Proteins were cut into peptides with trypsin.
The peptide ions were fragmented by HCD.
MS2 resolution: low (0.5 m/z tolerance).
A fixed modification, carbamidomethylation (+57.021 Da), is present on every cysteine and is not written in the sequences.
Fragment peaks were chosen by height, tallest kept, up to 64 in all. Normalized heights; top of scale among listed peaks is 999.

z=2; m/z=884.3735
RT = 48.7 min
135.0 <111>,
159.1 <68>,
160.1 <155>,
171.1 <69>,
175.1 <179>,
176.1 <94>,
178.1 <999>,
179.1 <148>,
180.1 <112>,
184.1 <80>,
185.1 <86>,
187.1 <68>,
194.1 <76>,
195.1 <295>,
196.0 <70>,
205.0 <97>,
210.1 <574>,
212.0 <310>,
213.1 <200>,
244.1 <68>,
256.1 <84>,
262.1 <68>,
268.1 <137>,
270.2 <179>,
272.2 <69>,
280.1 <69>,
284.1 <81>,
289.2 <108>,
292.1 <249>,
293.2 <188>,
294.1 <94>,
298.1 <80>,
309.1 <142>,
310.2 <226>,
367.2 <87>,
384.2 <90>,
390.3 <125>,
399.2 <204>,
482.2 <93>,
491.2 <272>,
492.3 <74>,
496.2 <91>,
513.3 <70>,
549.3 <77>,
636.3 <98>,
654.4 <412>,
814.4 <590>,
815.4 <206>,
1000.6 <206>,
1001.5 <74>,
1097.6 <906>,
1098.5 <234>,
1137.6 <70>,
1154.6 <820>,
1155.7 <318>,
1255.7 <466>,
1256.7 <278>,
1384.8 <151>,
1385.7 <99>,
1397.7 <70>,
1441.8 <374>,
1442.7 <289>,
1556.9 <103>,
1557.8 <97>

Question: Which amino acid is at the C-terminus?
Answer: Arginine, R.

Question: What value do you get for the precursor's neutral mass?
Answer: From (m/z − 1.00728) × 2 we get 1766.732 Da.

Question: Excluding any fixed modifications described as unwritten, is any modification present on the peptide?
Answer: No, none.

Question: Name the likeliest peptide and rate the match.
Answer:
  NPDGETGPWCYTTNR - confident

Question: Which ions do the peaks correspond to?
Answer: Imm-W at 159.1 | y1 at 175.1 | a2 at 184.1 | b2-H2O at 194.1 | b2-NH3 at 195.1 | b2 at 212.0 | y2-NH3 at 272.2 | y2 at 289.2 | b3-H2O at 309.1 | b3-NH3 at 310.2 | b4-NH3 at 367.2 | b4 at 384.2 | y3 at 390.3 | y4 at 491.2 | y4 M+1 at 492.3 | b5-NH3 at 496.2 | b5 at 513.3 | y8++ at 549.3 | y5 at 654.4 | y6 at 814.4 | y6 M+1 at 815.4 | y7 at 1000.6 | y7 M+1 at 1001.5 | y8 at 1097.6 | y8 M+1 at 1098.5 | y9-NH3 at 1137.6 | y9 at 1154.6 | y9 M+1 at 1155.7 | y10 at 1255.7 | y10 M+1 at 1256.7 | y11 at 1384.8 | y11 M+1 at 1385.7 | y12 at 1441.8 | y12 M+1 at 1442.7 | y13 at 1556.9 | y13 M+1 at 1557.8

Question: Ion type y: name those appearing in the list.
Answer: y1, y2, y3, y4, y5, y6, y7, y8, y9, y10, y11, y12 and y13.

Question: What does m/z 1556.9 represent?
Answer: m/z 1556.9, ion y13, the last 13 residues (DGETGPWCYTTNR), charge 1+.